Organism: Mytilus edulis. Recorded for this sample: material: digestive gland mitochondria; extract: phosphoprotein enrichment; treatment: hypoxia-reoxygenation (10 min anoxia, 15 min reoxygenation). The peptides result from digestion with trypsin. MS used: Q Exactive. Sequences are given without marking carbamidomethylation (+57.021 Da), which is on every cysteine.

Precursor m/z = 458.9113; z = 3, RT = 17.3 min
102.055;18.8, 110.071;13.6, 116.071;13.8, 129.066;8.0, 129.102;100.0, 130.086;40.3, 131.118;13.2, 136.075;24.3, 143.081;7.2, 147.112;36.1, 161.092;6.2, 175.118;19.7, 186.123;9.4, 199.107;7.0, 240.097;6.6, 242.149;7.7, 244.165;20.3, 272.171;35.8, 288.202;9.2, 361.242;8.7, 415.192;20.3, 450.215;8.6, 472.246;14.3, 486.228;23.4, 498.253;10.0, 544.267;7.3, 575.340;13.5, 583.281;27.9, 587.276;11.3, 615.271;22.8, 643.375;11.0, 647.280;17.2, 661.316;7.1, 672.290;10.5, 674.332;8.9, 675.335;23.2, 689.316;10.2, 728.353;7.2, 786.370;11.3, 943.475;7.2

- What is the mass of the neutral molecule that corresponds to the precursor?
  1373.712 Da, found by subtracting 1.00728 from the m/z and multiplying the difference by 3.

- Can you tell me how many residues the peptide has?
  Its length is 12 residues.

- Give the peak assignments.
  147.112 is y1 +K, 361.242 is y3 +TL, 575.340 is y5 +DV, 415.192 is b3 +REE, 486.228 is b4 +A, 615.271 is b5 +E, 672.290 is b6 +G, 129.102 is y1-H2O, 130.086 is y1-NH3, 587.276 is a5, 102.055 is imm. E

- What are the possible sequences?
  REEAEGKDVTLK
Probability correct: 99%
Other contenders: none close

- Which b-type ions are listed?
  b3, b4, b5 and b6.